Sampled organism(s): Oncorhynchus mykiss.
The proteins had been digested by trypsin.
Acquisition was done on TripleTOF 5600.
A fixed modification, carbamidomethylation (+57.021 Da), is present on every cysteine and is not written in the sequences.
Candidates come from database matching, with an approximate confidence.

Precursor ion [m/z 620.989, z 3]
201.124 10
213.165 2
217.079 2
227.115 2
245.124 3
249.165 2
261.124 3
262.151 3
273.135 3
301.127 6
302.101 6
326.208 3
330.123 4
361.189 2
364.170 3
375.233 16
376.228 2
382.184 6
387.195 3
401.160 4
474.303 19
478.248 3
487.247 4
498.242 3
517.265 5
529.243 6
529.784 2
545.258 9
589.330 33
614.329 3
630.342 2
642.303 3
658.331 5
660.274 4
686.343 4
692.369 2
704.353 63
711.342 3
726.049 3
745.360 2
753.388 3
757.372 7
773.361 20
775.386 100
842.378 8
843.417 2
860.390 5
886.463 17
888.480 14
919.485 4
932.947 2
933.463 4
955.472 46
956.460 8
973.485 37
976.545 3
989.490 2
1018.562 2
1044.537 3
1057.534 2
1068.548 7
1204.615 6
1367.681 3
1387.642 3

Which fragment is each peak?
201.12 internal LS, 245.12 y_2-NH3, 262.15 y_2, 273.14 b_4 2+, 301.13 internal HY, 375.23 y_3, 382.18 b_3, 474.30 y_4, 478.25 b_8-H2O 2+, 487.25 b_8 2+, 529.24 internal HYLD, 545.26 b_4, 589.33 y_5, 630.34 a_5, 658.33 b_5, 686.34 y_6-H2O, 704.35 y_6, 757.37 y_7-H2O, 773.36 b_6, 775.39 y_7, 886.46 b_7, 888.48 y_8, 955.47 b_8-H2O, 973.49 b_8, 1068.55 b_9-H2O, 1387.64 b_12

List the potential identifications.
1) IMHYLDLSLADDVISR - 0.99

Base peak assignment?
Assignment for m/z 775.386: y_7, i.e. the last 7 residues (ADDVISR), charge 1+.

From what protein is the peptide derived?
Sulfotransferase (sult1st6, A0A8C7USR4), residues 221 to 236 (shared; other genes: 1).

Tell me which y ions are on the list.
y2, y3, y4, y5, y6, y7 and y8.